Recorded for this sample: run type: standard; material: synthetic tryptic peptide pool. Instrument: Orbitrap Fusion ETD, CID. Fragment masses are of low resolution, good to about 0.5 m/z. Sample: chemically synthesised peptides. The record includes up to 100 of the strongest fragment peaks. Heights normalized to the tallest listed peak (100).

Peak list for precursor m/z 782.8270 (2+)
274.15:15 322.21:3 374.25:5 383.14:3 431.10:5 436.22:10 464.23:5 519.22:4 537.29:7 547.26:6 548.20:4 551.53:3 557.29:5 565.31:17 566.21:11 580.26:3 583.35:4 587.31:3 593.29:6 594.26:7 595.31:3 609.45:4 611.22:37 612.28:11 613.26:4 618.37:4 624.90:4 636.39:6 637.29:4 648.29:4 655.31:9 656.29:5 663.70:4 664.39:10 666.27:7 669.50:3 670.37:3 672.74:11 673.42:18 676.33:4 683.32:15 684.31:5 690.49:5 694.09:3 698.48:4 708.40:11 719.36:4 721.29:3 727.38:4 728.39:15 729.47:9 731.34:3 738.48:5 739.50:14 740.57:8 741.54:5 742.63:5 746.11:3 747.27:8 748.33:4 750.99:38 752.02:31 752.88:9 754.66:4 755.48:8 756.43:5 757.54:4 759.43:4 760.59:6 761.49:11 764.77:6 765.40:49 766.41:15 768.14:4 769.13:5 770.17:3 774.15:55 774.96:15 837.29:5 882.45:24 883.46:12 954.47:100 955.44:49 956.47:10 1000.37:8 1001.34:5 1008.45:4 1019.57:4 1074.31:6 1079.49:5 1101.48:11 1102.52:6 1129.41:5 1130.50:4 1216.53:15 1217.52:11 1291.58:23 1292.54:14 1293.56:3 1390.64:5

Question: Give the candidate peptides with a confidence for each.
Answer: GYQDM(ox)PEYENFR (99%)

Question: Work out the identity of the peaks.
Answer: 954.47 [y7], 774.15 [prec-H2O++], 955.44 [y7 iso1], 611.22 [b5], 565.31 [y4], 1216.53 [y9], 728.39 [y5], 708.40 [b6], 1101.48 [y8], 1217.52 [y9 iso1], 612.28 [b5 iso1], 672.74 [y10++], 436.22 [y3], 729.47 [y5 iso1], 1000.37 [b8], 594.26 [b5-NH3], 593.29 [b5-H2O], 1102.52 [y8 iso1], 547.26 [y4-H2O], 464.23 [b4], 837.29 [b7], 1390.64 [b11], 1129.41 [b9], 1001.34 [b8 iso1], 1130.50 [b9 iso1], 583.35 [a5], 322.21 [y2], 595.31 [b5-NH3 iso1]

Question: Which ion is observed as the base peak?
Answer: You are looking at y7 at m/z 954.47, which corresponds to the last 7 residues (PEYENFR), charge 1+.

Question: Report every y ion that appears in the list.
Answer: y2, y3, y4, y5, y7, y8, y9 and y10.